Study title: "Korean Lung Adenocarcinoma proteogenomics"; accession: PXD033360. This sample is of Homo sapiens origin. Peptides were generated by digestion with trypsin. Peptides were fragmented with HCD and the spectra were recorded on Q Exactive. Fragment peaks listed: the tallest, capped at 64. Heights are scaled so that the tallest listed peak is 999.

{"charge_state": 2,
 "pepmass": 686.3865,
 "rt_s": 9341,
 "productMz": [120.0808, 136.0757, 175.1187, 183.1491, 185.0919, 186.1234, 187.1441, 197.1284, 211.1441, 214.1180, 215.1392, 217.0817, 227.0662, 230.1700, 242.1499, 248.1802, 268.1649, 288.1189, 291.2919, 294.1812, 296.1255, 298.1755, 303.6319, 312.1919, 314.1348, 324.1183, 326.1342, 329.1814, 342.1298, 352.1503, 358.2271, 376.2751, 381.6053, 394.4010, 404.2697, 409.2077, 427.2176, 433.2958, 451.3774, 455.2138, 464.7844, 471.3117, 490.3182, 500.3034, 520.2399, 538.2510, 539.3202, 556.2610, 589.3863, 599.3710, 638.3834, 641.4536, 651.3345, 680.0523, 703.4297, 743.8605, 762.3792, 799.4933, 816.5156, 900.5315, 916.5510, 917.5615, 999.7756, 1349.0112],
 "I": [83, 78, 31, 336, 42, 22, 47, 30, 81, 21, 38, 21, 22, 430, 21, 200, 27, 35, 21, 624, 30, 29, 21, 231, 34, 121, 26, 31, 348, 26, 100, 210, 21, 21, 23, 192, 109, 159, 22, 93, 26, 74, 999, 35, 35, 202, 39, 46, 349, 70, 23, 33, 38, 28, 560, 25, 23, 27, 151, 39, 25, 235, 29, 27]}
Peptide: [Acetyl]-SDPITLNVGGK[TMT6plex] (confidence 99%)
Share of listed intensity explained: 79%
Protein match: BTB/POZ domain-containing protein KCTD21 (KCTD21, Q4G0X4)
Explained peaks:
183.1491 → internal PI-CO
186.1234 → internal NV-CO
187.1441 → internal IT-CO
197.1284 → internal IT-H2O
211.1441 → internal PI
214.1180 → internal NV
215.1392 → internal IT
217.0817 → a2
227.0662 → b2-H2O
230.1700 → whole tag
294.1812 → internal PIT-H2O
312.1919 → internal PIT
314.1348 → a3
324.1183 → b3-H2O
329.1814 → internal TLN
342.1298 → b3
376.2751 → y1
427.2176 → a4
433.2958 → y2
455.2138 → b4
490.3182 → y3
538.2510 → b5-H2O
539.3202 → internal PITLN
556.2610 → b5
589.3863 → y4
638.3834 → internal PITLNV
651.3345 → b6-H2O
703.4297 → y5
799.4933 → y6-NH3
816.5156 → y6
900.5315 → y7-NH3
917.5615 → y7